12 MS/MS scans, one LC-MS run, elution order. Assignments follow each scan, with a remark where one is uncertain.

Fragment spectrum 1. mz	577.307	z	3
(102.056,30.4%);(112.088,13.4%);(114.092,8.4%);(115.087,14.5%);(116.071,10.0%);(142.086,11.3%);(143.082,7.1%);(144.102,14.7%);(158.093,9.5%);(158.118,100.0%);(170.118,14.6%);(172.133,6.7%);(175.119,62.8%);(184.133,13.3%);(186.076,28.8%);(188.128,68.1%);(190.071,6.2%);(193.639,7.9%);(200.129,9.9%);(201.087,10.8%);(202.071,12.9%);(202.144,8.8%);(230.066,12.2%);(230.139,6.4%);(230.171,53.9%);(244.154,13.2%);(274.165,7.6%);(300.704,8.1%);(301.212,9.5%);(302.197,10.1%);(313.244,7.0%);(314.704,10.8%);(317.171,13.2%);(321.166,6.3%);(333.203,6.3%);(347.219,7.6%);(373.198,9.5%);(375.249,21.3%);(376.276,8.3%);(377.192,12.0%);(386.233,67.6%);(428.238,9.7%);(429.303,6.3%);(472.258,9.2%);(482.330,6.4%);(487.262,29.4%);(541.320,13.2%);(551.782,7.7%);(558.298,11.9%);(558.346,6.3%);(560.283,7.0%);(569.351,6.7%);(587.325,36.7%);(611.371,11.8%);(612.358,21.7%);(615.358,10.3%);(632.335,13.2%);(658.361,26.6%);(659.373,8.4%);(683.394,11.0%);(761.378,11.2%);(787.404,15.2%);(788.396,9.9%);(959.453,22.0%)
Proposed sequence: (+229.16)-EK(+100.02)AEGDAAALNRR (90%)
Molecular formula: C68[13C]4H121N22[15N]O26
Matched intensity: 38%
Backbone bonds with an ion: 6 of 12
Neutral mass: 1728.899 Da
Order taken from the database: E1-K2, G5-D6, L10-R12
Annotation:
y1 175.119
y4 558.346
y7 2+ 386.233
y9 2+ 472.258
b2 587.325
b3 658.361
b4 787.404
b6 959.453
y1-NH3 158.093
y3-NH3 428.238
y4-NH3 541.320
y5-NH3 612.358
y6-NH3 683.394
Imm-E 102.056
Imm-R-NH3 112.088
whole tag 230.171

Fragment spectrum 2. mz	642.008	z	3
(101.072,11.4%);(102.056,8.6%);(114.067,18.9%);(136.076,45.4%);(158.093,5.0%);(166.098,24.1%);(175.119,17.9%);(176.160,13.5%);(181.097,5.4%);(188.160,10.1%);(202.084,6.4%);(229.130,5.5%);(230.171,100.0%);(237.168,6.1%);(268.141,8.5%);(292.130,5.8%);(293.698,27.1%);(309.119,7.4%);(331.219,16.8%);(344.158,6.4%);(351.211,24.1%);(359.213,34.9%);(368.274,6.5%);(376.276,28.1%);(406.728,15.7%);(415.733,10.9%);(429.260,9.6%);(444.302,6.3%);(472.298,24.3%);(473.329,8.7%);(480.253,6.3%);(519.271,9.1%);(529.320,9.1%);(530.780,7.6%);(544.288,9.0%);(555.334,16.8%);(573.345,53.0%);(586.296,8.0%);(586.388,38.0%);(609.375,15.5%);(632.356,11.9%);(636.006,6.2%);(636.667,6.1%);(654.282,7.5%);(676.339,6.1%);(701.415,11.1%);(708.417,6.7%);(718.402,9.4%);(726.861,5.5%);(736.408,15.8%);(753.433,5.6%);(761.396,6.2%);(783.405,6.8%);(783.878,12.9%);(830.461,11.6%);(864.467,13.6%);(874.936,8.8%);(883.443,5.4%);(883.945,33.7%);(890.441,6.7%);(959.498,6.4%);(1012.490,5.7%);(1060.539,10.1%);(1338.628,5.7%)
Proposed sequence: (+229.16)-ELRHFISGDEPK(+229.16) and a potassium ion in place of a proton (+37.956 Da), position not fixed by the fragments (30%); else (+229.16)-EITAGAERVMFSDLR (15%); else something unlisted (55%)
Neutral mass: 1923.002 Da
Annotation under the best match:
y1 376.276
y2 473.329
y2 2+ 237.168
y7 1012.490
y10 2+ 726.861
y11 2+ 783.405
b1 359.213
b2 472.298
a1 331.219
a2 444.302
parent-H2O 3+ 636.006
Imm-E 102.056
whole tag 230.171

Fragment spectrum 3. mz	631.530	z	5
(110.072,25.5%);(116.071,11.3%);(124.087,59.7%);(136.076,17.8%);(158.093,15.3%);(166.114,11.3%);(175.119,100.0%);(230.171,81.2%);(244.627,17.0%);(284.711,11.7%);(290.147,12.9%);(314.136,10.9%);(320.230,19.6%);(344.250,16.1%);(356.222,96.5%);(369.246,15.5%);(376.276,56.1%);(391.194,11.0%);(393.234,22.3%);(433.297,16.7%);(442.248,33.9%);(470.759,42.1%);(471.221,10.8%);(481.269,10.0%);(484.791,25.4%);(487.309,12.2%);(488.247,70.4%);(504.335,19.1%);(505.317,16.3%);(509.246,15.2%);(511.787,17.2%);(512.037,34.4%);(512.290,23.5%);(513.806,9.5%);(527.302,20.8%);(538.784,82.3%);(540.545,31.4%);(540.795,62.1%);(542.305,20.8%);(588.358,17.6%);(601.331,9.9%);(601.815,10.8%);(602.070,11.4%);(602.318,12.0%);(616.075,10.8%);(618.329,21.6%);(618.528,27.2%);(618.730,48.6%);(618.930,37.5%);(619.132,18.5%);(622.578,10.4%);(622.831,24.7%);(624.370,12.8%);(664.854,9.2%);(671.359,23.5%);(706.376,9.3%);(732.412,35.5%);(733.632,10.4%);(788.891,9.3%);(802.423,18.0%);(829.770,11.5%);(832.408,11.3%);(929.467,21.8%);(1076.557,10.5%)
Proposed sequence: (+229.16)-RPIDSYDLPK(+229.16)REDDTSGM(+15.99)LPTDR selected as M+2 (75%); else (+229.16)-RPIDSYDLP(+15.99)K(+229.16)REDDTSGMLPTDR selected as M+2 (15%)
Neutral mass: 3152.614 Da (M+2 peak)
Annotation under the best match:
y1 175.119
y2 290.147
y3 391.194
y4 488.247
y4 2+ 244.627
y5 601.331
b4 2+ 356.222
b6 2+ 481.269
b7 1076.557
b7 2+ 538.784
y1-NH3 158.093
y4-NH3 471.221
y9-CH4SO 929.467
parent-CH4SO 5+ 618.329
internal PTD 314.136
Imm-Y 136.076
whole tag 230.171
parent-CH4SO 5+ 13C 618.528
parent-CH4SO 5+ 13C2 618.730
parent-CH4SO 5+ 13C3 618.930

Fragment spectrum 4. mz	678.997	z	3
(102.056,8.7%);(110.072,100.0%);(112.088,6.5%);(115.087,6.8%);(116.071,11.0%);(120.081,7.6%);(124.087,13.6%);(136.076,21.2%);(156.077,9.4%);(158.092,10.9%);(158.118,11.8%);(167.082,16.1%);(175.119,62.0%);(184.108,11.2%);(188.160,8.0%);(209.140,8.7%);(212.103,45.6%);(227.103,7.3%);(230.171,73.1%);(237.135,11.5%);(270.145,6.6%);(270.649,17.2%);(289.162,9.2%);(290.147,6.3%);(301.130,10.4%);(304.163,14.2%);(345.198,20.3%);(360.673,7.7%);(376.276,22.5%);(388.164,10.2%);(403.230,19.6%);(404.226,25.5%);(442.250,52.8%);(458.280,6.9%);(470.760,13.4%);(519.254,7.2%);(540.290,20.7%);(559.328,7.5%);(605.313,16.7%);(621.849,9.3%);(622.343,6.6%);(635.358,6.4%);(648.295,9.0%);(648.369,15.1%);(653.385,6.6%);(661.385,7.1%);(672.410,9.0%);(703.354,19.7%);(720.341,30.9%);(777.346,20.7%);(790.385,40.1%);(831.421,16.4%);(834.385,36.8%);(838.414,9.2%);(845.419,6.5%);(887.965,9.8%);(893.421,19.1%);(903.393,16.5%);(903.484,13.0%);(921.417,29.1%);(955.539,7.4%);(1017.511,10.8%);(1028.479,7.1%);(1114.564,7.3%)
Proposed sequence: (+229.16)-PDYDGGSPNLSYHVER (99%)
Molecular formula: C86[13C]4H132N23[15N]O30
Matched intensity: 64%
Backbone bonds with an ion: 12 of 15
Neutral mass: 2033.969 Da
Order taken from the database: P1-D2, N9-L10
Annotation:
y1 175.119
y2 304.163
y3 403.230
y4 540.290
y4 2+ 270.649
y5 703.354
y6 790.385
y8 1017.511
y9 1114.564
b2 442.250
b3 605.313
b4 720.341
b6 834.385
b7 921.417
y1-NH3 158.092
a7 893.421
internal PN-CO 184.108
internal HV-CO 209.140
internal PN 212.103
internal HV 237.135
internal YH 301.130
internal SYH 388.164
Imm-E 102.056
Imm-H 110.072
Imm-R-NH3 112.088
Imm-Y 136.076
whole tag 230.171

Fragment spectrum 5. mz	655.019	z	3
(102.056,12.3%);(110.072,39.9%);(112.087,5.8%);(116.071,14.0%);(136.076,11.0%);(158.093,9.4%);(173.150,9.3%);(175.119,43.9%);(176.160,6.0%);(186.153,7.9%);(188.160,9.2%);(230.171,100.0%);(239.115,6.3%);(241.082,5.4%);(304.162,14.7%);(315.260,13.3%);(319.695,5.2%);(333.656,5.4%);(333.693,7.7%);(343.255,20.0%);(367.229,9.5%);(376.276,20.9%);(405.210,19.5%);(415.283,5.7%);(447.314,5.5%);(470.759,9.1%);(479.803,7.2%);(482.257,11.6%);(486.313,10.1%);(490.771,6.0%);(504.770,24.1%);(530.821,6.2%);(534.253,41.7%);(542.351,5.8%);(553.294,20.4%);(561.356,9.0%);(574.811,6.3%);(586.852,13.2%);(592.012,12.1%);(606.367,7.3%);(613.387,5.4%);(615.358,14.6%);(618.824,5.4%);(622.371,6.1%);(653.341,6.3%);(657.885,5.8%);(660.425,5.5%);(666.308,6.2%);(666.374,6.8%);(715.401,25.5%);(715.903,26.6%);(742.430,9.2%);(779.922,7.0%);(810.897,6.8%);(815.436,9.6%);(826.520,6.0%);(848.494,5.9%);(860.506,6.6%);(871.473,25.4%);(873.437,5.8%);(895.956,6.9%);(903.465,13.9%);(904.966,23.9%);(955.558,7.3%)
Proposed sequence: (+229.16)-LE(+14.02)EAEK(+229.16)AADESE(+14.02)R (80%); else (+229.16)-LE(+14.02)EAEK(+229.16)AADE(+14.02)SER (10%); else something unlisted (10%)
Neutral mass: 1962.035 Da
Annotation under the best match:
y1 175.119
y3 405.210
y4 534.253
y8 2+ 574.811
y12 2+ 810.897
b1 343.255
b2 486.313
b3 615.358
b5 815.436
b6 2+ 586.852
b7 2+ 622.371
b8 2+ 657.885
b9 2+ 715.401
b10 2+ 779.922
y1-NH3 158.093
a1 315.260
Imm-E 102.056
Imm-R-NH3 112.087
whole tag 230.171
b9 2+ 13C 715.903

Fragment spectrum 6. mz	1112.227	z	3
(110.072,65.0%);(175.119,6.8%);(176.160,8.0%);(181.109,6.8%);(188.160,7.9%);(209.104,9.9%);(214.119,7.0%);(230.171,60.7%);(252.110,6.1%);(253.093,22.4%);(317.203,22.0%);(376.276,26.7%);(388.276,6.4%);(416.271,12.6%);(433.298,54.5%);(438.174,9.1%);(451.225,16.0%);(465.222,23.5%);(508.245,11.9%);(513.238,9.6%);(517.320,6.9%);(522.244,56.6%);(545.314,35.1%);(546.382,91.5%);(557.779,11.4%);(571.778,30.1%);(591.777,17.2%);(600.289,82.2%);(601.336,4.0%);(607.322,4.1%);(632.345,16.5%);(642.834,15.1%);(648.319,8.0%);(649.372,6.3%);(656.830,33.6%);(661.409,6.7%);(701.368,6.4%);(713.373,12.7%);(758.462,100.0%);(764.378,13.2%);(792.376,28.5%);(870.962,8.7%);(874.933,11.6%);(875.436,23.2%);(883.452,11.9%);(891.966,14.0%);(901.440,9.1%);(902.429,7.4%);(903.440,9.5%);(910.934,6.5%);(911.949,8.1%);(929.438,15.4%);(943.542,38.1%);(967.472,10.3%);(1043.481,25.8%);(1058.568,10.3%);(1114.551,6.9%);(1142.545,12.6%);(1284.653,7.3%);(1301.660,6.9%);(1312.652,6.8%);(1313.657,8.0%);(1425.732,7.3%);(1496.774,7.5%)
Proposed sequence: (+229.16)-SVESC(+57.02)HNVGLLAHDGQVNEDGQPDLGK(+229.16) selected as M+1 (99%)
Molecular formula: C134[13C]8H227N39[15N]2O49S
Matched intensity: 88%
Backbone bonds with an ion: 23 of 26
Neutral mass: 3333.659 Da (M+1 peak)
Order taken from the database: H13-D14, N18-E19, G21-Q22
Annotation:
y1 376.276
y2 433.298
y3 546.382
y4 661.409
y5 758.462
y7 943.542
y8 1058.568
y10 1301.660
b1 317.203
b2 416.271
b3 545.314
b4 632.345
b5 792.376
b6 929.438
b6 2+ 465.222
b7 1043.481
b7 2+ 522.244
b8 1142.545
b8 2+ 571.778
b9 2+ 600.289
b10 1312.652
b10 2+ 656.830
b11 1425.732
b11 2+ 713.373
b12 1496.774
b14 2+ 874.933
b15 2+ 903.440
b16 2+ 967.472
y15-NH3 2+ 910.934
b7-H2O 2+ 513.238
b9-NH3 2+ 591.777
b10-NH3 2+ 648.319
a2 388.276
a3 517.320
a5 764.378
a6 901.440
a8 1114.551
a10 1284.653
internal AH-CO 181.109
internal AH 209.104
internal NV 214.119
internal HN 252.110
internal HD 253.093
internal HDGQ 438.174
Imm-H 110.072
whole tag 230.171
b14 2+ 13C 875.436
b10 13C 1313.657

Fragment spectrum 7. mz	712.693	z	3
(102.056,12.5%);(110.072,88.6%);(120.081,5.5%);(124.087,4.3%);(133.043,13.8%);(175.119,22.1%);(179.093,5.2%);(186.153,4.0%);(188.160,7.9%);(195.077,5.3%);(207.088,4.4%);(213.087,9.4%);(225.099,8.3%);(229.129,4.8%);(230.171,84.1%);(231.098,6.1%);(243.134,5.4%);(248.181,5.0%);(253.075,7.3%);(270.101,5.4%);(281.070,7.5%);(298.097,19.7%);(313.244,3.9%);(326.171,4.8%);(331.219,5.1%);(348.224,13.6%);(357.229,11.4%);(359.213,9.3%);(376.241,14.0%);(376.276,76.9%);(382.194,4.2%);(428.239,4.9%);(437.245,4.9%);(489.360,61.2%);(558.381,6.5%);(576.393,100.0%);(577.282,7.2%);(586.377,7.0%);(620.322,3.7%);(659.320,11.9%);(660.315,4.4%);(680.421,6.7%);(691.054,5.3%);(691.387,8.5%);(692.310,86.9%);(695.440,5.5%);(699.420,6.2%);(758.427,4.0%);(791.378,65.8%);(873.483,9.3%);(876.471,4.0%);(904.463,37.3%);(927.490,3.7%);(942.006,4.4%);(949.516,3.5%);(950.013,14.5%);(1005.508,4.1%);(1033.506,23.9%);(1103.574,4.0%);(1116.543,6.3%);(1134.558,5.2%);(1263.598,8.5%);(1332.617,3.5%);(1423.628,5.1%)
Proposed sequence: (+229.16)-EW(+31.99)DVLETEC(+57.02)HSLK(+229.16) (90%)
Molecular formula: C87[13C]8H148N20[15N]2O31S
Matched intensity: 81%
Backbone bonds with an ion: 12 of 12
Neutral mass: 2135.057 Da
Order taken from the database: none
Annotation:
y1 376.276
y2 489.360
y3 576.393
y4 2+ 357.229
y5 873.483
y5 2+ 437.245
y7 1103.574
b1 359.213
b2 577.282
b3 692.310
b4 791.378
b5 904.463
b6 1033.506
b7 1134.558
b8 1263.598
b9 1423.628
y3-H2O 558.381
y4-H2O 695.440
y4-H2O 2+ 348.224
y5-H2O 2+ 428.239
b7-H2O 1116.543
a1 331.219
a5 876.471
a6 1005.508
internal HS-H2O 207.088
internal ET-H2O 213.087
internal HS 225.099
internal ET 231.098
internal LE 243.134
internal C(+57.02)H-CO 270.101
internal C(+57.02)H 298.097
Imm-E 102.056
Imm-H 110.072
Imm-C(cam) 133.043
whole tag 230.171

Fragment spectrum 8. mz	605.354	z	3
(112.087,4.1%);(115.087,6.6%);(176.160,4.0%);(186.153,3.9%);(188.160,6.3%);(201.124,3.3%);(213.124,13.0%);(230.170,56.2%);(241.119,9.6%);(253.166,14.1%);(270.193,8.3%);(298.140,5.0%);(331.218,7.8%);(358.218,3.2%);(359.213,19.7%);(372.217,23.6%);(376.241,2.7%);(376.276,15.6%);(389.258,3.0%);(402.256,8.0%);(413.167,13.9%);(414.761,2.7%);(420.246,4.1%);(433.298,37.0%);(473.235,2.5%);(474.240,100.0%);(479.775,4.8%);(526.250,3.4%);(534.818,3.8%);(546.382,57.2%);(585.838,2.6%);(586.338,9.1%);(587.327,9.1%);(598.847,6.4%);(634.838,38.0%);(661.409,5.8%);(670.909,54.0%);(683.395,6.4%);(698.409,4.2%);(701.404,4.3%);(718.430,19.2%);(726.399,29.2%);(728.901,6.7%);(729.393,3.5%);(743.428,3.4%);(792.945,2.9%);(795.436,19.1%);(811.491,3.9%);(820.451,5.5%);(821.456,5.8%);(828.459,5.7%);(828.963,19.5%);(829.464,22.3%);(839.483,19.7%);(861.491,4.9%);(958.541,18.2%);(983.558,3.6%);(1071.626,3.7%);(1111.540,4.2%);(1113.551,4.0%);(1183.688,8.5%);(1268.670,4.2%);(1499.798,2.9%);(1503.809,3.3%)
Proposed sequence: (+229.16)-EDLRLPE(+14.02)GDLGK(+229.16) (90%)
Molecular formula: C74[13C]8H138N18[15N]2O25
Matched intensity: 74%
Backbone bonds with an ion: 11 of 11
Neutral mass: 1813.040 Da
Order taken from the database: none
Annotation:
y1 376.276
y2 433.298
y3 546.382
y4 661.409
y5 718.430
y6 861.491
y7 958.541
y7 2+ 479.775
y8 1071.626
y10 2+ 670.909
b1 359.213
b2 474.240
b3 587.327
b4 743.428
b4 2+ 372.217
b9 1268.670
b9 2+ 634.838
y5-NH3 701.404
b4-NH3 726.399
b5-NH3 839.483
b5-NH3 2+ 420.246
a1 331.218
internal PE(+14.02)-CO 213.124
internal PE(+14.02) 241.119
internal LR 270.193
internal PE(+14.02)G 298.140
internal PE(+14.02)GD 413.167
internal PE(+14.02)GDL 526.250
Imm-R-NH3 112.087
whole tag 230.170

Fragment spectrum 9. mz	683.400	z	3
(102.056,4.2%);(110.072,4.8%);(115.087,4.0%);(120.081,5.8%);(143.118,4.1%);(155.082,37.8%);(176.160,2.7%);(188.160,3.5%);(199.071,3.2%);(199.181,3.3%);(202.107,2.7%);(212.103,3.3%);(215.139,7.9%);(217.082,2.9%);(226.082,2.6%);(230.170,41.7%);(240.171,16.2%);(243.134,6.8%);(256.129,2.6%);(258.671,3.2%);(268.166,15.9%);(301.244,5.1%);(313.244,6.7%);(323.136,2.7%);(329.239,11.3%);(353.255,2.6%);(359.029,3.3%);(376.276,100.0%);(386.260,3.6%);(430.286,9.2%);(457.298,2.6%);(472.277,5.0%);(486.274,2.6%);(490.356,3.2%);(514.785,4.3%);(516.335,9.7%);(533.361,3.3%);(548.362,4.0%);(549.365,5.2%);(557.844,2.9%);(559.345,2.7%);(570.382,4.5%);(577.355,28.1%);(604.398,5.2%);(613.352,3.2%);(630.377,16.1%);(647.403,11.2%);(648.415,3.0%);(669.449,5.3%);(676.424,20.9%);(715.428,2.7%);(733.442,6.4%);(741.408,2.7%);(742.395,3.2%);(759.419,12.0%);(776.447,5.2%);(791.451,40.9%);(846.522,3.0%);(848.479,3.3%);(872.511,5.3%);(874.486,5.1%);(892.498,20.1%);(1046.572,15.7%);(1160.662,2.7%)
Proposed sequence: (+229.16)-VTFVDTPGIIENR(+0.98)K(+229.16) (90%)
Molecular formula: C87[13C]8H156N20[15N]2O27
Matched intensity: 77%
Backbone bonds with an ion: 11 of 13
Neutral mass: 2047.178 Da
Order taken from the database: P7-G8
Annotation:
y1 376.276
y2 533.361
y3 647.403
y4 776.447
b1 329.239
b2 430.286
b3 577.355
b4 676.424
b5 791.451
b6 892.498
b8 1046.572
y2-NH3 516.335
y2-NH3 2+ 258.671
y3-NH3 630.377
y4-NH3 759.419
y5-NH3 872.511
b3-H2O 559.345
b6-H2O 874.486
a1 301.244
a3 549.365
internal PG 155.082
internal DT-H2O 199.071
internal IE-CO 215.139
internal DT 217.082
internal IE 243.134
internal TPG 256.129
internal PGI 268.166
Imm-E 102.056
Imm-F 120.081
whole tag 230.170

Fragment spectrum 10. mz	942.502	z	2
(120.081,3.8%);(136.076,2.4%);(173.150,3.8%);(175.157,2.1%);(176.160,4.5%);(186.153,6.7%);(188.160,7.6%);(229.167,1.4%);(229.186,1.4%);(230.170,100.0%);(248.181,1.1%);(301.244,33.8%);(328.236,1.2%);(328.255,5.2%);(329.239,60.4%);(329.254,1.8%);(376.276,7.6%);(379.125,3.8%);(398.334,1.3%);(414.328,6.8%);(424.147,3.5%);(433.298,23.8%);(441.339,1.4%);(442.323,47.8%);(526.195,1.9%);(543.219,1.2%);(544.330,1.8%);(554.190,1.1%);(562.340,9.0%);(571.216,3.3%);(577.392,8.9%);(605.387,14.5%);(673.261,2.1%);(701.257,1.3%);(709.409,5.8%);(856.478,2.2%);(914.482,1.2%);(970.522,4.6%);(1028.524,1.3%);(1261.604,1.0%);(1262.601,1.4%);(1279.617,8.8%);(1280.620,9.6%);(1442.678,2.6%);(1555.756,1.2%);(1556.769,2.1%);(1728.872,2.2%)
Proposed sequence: (+229.16)-VLYPN(-17.03)DNFFEGK(+229.16) (70%); else something unlisted (30%)
Neutral mass: 1882.989 Da
Annotation:
y1 376.276
y2 433.298
y3 562.340
y4 709.409
y5 856.478
y6 970.522
y9 1279.617
y10 1442.678
y11 1555.756
b1 329.239
b2 442.323
b3 605.387
b6 914.482
b7 1028.524
y3-H2O 544.330
y9-H2O 1261.604
y9-NH3 1262.601
a1 301.244
a2 414.328
a3 577.392
internal PN(-17.03)DN 424.147
internal PN(-17.03)DNF 571.216
Imm-F 120.081
Imm-Y 136.076
whole tag 230.170
y9 13C 1280.620
y11 13C 1556.769

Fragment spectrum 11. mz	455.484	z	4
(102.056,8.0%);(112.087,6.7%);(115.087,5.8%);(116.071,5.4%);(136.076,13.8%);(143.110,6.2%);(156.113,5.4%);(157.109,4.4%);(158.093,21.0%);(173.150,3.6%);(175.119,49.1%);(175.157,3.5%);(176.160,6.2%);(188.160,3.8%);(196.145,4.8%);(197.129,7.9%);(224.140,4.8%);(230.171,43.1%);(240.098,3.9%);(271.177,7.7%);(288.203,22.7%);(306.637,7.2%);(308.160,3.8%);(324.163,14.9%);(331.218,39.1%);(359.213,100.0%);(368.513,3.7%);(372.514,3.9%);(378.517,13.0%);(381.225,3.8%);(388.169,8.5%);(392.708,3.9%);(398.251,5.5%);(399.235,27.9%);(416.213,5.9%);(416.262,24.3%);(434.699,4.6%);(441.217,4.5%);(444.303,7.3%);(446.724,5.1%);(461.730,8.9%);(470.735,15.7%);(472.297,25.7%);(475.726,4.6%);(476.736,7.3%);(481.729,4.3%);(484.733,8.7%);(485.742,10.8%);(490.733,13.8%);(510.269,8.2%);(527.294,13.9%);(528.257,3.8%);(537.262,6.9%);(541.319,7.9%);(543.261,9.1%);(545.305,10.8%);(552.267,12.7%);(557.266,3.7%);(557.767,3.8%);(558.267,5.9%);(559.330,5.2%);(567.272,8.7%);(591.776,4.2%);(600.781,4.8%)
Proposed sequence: (+229.16)-ELSSLNSYLEQLR plus a potassium ion in place of a proton (+37.956 Da), site not determined (90%)
Neutral mass: 1817.907 Da
Annotation:
y1 175.119
y2 288.203
y3 416.262
b1 359.213
b2 472.297
b3 559.330
y1-H2O 157.109
y1-NH3 158.093
y2-NH3 271.177
y3-H2O 398.251
y3-NH3 399.235
b3-H2O 541.319
a1 331.218
a2 444.303
Imm-E 102.056
Imm-R-NH3 112.087
Imm-Y 136.076
whole tag 230.171

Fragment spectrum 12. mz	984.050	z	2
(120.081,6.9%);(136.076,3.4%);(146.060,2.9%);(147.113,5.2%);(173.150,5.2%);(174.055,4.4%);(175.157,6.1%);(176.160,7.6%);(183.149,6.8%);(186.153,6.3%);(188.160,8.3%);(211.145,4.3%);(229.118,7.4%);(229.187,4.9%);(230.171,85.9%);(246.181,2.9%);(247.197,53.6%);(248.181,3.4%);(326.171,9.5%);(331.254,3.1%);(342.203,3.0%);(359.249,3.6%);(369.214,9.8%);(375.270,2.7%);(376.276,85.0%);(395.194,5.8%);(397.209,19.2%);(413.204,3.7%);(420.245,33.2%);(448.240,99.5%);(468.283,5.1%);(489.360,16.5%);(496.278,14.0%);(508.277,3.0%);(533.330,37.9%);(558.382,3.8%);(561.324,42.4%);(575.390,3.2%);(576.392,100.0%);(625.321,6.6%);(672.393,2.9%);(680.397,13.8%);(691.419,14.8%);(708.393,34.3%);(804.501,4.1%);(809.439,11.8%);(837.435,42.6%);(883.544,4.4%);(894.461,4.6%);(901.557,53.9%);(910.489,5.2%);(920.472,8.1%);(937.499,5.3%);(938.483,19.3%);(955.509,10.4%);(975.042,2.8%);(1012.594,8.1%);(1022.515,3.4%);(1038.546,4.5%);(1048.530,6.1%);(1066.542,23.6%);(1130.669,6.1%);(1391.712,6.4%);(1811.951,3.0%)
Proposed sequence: (+229.16)-W(+31.99)LFETQPLDSIK(+229.16) (90%)
Molecular formula: C86[13C]8H145N17[15N]2O26
Matched intensity: 79%
Backbone bonds with an ion: 11 of 11
Neutral mass: 1966.085 Da
Order taken from the database: none
Annotation:
y1 376.276
y2 489.360
y3 576.392
y4 691.419
y5 804.501
y6 901.557
y8 1130.669
b1 448.240
b2 561.324
b3 708.393
b4 837.435
b5 938.483
b6 1066.542
b9 1391.712
y1-NH3 359.249
y3-H2O 558.382
y6-H2O 883.544
y7-NH3 1012.594
b5-H2O 920.472
b6-H2O 1048.530
a1 420.245
a2 533.330
a3 680.397
a4 809.439
a5 910.489
a6 1038.546
parent-H2O 2+ 975.042
internal PL-CO 183.149
internal PL 211.145
internal LD 229.118
internal PLD 326.171
internal PLDS 413.204
Imm-F 120.081
whole tag 230.171

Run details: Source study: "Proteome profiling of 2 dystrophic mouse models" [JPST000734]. The specimen is from Mus musculus. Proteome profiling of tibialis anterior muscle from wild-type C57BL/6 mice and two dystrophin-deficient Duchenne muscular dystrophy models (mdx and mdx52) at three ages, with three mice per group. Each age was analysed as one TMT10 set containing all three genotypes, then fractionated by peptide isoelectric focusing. Sample details: strain: C57BL/6 background; material: tibialis anterior muscle; health: mixed: healthy and Duchenne muscular dystrophy models; multiplexed genotypes: wild type, mdx, mdx52 (3 mice each); fraction: IEF fraction 42. Proteins were digested with trypsin. Spectra were recorded on Q Exactive using HCD fragmentation.